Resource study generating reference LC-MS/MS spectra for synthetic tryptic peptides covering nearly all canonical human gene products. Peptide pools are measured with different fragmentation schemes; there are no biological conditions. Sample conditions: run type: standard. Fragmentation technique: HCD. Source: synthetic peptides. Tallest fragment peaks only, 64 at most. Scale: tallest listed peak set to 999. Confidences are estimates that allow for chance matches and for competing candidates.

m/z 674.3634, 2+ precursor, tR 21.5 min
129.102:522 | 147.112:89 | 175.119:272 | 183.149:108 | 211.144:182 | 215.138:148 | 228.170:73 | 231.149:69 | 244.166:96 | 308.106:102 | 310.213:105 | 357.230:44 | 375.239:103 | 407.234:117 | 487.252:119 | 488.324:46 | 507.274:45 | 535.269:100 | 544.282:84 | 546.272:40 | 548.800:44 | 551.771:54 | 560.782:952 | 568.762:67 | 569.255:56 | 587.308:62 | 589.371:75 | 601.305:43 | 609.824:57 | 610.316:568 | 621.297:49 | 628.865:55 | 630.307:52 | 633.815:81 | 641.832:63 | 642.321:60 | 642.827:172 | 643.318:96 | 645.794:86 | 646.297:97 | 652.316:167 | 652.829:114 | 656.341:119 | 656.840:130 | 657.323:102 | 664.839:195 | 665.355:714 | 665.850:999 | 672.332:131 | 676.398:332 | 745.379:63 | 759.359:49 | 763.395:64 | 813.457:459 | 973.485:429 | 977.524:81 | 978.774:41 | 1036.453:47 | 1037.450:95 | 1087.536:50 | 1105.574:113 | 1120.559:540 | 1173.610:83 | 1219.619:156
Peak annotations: 175.119 is y1, 211.144 is b2-NH3, 228.170 is b2, 308.106 is internal-FC[Carbamidomethyl], 357.230 is b3-H2O, 375.239 is b3, 407.234 is y7++, 487.252 is y8++, 488.324 is y4, 507.274 is a4, 535.269 is b4, 551.771 is y9-H2O++, 560.782 is y9++, 587.308 is b10++, 589.371 is y5, 601.305 is y10-H2O++, 610.316 is y10++, 665.355 is precursor-H2O++, 665.850 is precursor-NH3++, 672.332 is b5, 676.398 is y6, 759.359 is b6, 813.457 is y7, 973.485 is y8, 1120.559 is y9, 1173.610 is b10, 1219.619 is y10
Best hit: KVFC[Carbamidomethyl]HSTSLIR
Match confidence: very high, 99%
Modified residues: carbamidomethylation on C4
Molecular formula: C59H98N18O16S
Error: -0.5 ppm
Matched intensity: 65%
Bonds covered: 8 of 10